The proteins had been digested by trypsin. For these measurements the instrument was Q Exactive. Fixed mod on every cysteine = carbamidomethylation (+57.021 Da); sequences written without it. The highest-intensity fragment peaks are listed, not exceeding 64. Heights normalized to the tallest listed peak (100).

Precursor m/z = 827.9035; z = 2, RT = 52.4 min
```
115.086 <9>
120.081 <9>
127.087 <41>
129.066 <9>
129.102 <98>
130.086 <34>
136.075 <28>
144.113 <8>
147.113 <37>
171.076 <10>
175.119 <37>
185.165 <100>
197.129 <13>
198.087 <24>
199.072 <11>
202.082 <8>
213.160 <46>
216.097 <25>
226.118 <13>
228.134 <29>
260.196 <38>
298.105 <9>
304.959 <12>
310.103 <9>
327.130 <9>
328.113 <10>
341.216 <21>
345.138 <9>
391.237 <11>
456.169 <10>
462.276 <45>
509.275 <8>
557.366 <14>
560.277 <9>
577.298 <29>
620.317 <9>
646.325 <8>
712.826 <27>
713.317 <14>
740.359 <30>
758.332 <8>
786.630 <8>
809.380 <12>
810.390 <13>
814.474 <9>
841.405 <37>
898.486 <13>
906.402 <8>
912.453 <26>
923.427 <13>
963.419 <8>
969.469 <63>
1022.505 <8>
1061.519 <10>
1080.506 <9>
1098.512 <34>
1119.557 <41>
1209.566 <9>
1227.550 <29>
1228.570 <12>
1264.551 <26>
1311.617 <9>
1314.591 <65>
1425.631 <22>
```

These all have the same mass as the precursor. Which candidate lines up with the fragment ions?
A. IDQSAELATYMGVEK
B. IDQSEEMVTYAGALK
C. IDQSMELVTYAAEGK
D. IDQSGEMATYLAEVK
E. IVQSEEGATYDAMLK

Chosen: E (IVQSEEGATYDAMLK). b and y ions matched: 1 for A, 2 for B, 1 for C, 2 for D and 15 for E.

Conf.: high
Peaks accounted for: internal GA at 129.07, y(1)-H2O at 129.10, y(1)-NH3 at 130.09, immonium Y at 136.08, y(1) at 147.11, a(2) at 185.17, internal QS-H2O at 198.09, b(2) at 213.16, internal QS at 216.10, internal VQ at 228.13, y(2) at 260.20, internal QSE-H2O at 327.13, b(3) at 341.22, internal QSE at 345.14, y(3) at 391.24, y(4) at 462.28, y(5)-NH3 at 560.28, y(5) at 577.30, y(13)-H2O++ at 712.83, y(13)-NH3++ at 713.32, y(6) at 740.36, y(7) at 841.41, y(8) at 912.45, y(9) at 969.47, y(10)-H2O at 1080.51, y(10) at 1098.51, y(11)-H2O at 1209.57, y(11) at 1227.55, b(12) at 1264.55, y(12) at 1314.59, y(13)-NH3 at 1425.63